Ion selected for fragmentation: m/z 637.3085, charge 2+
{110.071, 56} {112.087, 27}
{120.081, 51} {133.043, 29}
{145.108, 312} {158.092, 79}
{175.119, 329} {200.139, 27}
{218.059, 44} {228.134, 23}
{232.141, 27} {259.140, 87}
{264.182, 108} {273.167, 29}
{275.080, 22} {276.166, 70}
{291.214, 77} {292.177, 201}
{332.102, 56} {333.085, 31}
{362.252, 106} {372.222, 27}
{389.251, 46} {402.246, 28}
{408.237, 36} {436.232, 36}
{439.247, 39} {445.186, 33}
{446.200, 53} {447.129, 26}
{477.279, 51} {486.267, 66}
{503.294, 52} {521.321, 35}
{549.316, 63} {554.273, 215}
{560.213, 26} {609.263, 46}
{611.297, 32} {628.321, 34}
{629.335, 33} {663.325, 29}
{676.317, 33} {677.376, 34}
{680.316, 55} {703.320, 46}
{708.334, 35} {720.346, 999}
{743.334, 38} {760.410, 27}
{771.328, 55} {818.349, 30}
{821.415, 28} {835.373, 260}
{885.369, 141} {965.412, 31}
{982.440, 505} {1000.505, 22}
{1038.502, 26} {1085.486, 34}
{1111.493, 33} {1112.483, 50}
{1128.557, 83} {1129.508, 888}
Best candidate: (+144.10)-FFDGC(+57.02)NLTR
Match confidence: 99%
Precursor error: -1.4 ppm; Explained intensity: 67%; Backbone bonds with an ion: 8 of 8; Protein: UbiE1 (Tmt1a, Q1XG79); Location: 198-206; Termini: one end was not made by the enzyme; Order taken from the database: none
Fragment ions:
  112.09 Imm-R-NH3
  120.08 Imm-F
  133.04 Imm-C(cam)
  145.11 tag ion
  158.09 y1-NH3
  175.12 y1
  200.14 internal NL-CO
  218.06 internal GC(+57.02)
  228.13 internal NL
  259.14 y2-NH3
  264.18 a1
  275.08 internal C(+57.02)N
  276.17 y2
  292.18 b1
  332.10 internal GC(+57.02)N
  333.09 internal DGC(+57.02)
  372.22 y3-NH3
  389.25 y3
  439.25 b2
  445.19 internal GC(+57.02)NL
  447.13 internal DGC(+57.02)N
  486.27 y4-NH3
  503.29 y4
  554.27 b3
  611.30 b4
  663.33 y5
  703.32 y6-NH3
  720.35 y6
  743.33 a5
  771.33 b5
  818.35 y7-NH3
  835.37 y7
  885.37 b6
  965.41 y8-NH3
  982.44 y8

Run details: Source species: Mus musculus. The protease used was trypsin. For these measurements the instrument was Q Exactive.